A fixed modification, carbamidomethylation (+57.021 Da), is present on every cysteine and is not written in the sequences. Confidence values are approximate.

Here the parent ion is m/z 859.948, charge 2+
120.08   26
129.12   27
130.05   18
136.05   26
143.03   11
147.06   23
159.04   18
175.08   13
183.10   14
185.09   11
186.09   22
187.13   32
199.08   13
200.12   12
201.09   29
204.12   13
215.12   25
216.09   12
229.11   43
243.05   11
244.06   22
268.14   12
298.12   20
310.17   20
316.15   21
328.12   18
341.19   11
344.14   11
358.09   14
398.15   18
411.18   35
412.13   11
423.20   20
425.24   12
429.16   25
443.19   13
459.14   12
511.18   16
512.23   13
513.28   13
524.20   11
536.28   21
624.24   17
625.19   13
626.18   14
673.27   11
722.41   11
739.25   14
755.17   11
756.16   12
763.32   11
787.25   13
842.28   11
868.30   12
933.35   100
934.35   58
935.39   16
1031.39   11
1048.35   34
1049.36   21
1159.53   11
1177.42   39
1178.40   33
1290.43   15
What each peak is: [(147.06, "y1"), (423.20, "y3"), (536.28, "y4"), (722.41, "y6"), (933.35, "y8"), (1048.35, "y9"), (1177.42, "y10"), (229.11, "b2"), (328.12, "b3"), (429.16, "b4"), (129.12, "y1-H2O"), (1159.53, "y10-H2O"), (411.18, "b4-H2O"), (524.20, "b5-H2O"), (201.09, "a2"), (310.17, "y2 or b3-H2O"), (136.05, "Imm-Y"), (412.13, "b4-H2O iso1"), (934.35, "y8 iso1"), (1049.36, "y9 iso1"), (1178.40, "y10 iso1")]
Candidate: IDVTLEDPNGEILYK - very high, 99%
Share of listed intensity explained: 49%; Bond coverage: 10 of 14; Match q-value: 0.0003; Protein: GOLD domain-containing protein (A0A913XZW1); Residues: 55-69; Species: Exaiptasia diaphana; Observed mass: 1717.881 Da; Order not fixed by the main ion series: I1-D2, P8-N9, G10-E11, L13-Y14

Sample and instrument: The specimen is from Exaiptasia diaphana. Sample conditions: material: host tissue fraction (symbionts removed). Digestion protease: trypsin. MS/MS on Orbitrap Fusion Lumos, fragmentation by HCD. Low-resolution MS/MS; allow 0.5 m/z on fragment masses.